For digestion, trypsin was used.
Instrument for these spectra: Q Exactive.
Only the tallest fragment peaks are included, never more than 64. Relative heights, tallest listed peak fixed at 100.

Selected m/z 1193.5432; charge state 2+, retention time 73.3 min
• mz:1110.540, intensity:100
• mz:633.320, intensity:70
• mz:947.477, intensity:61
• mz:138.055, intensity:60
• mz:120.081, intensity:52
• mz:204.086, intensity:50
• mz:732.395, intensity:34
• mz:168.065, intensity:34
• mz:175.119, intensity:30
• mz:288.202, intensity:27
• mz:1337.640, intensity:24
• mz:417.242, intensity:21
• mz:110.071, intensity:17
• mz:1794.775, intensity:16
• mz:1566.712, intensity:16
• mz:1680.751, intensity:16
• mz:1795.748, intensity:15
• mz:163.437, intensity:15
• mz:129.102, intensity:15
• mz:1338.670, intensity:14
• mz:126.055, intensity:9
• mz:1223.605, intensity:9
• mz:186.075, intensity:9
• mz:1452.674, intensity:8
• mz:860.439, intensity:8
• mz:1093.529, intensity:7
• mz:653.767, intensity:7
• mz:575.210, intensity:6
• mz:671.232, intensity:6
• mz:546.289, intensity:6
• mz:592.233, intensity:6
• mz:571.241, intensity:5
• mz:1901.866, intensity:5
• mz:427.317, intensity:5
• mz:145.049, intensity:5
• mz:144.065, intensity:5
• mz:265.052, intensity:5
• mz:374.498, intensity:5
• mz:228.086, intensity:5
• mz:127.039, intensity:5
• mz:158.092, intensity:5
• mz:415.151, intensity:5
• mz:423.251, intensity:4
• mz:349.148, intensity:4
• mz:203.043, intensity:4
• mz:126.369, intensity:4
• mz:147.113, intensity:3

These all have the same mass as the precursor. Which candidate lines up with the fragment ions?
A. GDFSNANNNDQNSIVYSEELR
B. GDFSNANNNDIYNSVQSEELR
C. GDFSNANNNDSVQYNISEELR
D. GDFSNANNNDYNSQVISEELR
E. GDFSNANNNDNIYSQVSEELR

The answer is E, GDFSNANNNDNIYSQVSEELR. Matched b and y ions per candidate: 9 for A, 11 for B, 10 for C, 9 for D and 14 for E.

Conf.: good, 90%
Fragment matches:
Imm-F 120.081
y1-NH3 158.092
y1 175.119
y2 288.202
internal FSN 349.148
y3 417.242
y4 546.289
b6-NH3 575.210
b6 592.233
y5 633.320
y6 732.395
y7 860.439
y8 947.477
y9-NH3 1093.529
y9 1110.540
y10 1223.605
y12 1452.674
y13 1566.712
y14 1680.751